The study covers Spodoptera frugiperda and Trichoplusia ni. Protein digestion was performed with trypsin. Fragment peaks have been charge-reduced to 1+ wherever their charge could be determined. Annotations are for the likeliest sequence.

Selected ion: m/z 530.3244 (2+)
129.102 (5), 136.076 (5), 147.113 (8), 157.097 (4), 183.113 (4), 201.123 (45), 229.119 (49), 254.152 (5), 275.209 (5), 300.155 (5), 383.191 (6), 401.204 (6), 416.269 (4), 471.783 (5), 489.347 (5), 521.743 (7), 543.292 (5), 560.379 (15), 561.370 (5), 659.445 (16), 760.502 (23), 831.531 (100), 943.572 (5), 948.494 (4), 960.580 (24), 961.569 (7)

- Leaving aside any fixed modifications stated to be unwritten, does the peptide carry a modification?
  No, none to report.

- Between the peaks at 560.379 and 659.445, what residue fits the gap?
  They sit 99.066 apart, and that matches valine (V) (residue mass 99.068).

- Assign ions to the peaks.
  * 147.113 = y1 +K
* 275.209 = y2 +K
* 489.347 = y4 +TI
* 560.379 = y5 +A
* 659.445 = y6 +V
* 760.502 = y7 +T
* 831.531 = y8 +A
* 416.269 = y8++
* 960.580 = y9 +E
* 229.119 = b2 +VE
* 300.155 = b3 +A
* 401.204 = b4 +T
* 129.102 = y1-H2O
* 471.783 = y9-H2O++
* 383.191 = b4-H2O
* 201.123 = a2

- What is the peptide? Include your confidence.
  VEATVATIKK
Reliability: 0.99